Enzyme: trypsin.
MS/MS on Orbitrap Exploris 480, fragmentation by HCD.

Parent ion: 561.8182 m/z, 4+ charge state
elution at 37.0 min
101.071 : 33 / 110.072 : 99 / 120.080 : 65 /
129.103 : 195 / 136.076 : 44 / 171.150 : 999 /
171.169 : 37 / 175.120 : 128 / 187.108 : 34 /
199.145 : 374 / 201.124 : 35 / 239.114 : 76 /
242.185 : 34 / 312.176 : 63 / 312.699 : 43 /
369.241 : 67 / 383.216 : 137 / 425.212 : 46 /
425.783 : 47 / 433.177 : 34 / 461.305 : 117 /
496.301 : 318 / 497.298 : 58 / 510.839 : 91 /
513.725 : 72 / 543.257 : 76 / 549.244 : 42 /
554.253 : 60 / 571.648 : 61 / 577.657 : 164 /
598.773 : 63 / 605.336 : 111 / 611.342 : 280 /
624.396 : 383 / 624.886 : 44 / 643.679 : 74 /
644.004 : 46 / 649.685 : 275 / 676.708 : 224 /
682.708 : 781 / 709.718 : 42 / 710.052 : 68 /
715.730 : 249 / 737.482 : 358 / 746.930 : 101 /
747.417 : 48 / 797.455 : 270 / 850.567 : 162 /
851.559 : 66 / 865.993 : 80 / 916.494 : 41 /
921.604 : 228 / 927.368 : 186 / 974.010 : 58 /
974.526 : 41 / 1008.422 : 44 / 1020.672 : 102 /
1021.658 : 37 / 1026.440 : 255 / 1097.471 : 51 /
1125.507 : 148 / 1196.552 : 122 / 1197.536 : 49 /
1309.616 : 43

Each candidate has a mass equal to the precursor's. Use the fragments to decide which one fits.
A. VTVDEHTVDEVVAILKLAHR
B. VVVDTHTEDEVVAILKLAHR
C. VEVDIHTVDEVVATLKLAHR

B - VVVDTHTEDEVVAILKLAHR. Matched b and y fragment ions: 18 for A, 25 for B and 9 for C.

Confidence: 99%
Explained peaks: 110.072 is imm. H, 171.150 is a2, 175.120 is y1, 199.145 is b2, 239.114 is int TH, 242.185 is int LK, 312.176 is y2, 312.699 is y5(2+), 369.241 is y6(2+), 383.216 is y3, 425.783 is y7(2+), 461.305 is y8(2+), 496.301 is y4, 510.839 is y9(2+), 554.253 is b10-H2O(2+), 577.657 is y15(3+), 611.342 is y16(3+), 624.396 is y5, 649.685 is y17(3+), 682.708 is y18(3+), 715.730 is y19(3+), 737.482 is y6, 746.930 is y13(2+), 797.455 is y14(2+), 850.567 is y7, 865.993 is y15(2+), 921.604 is y8, 974.010 is y17(2+), 1020.672 is y9, 1125.507 is b10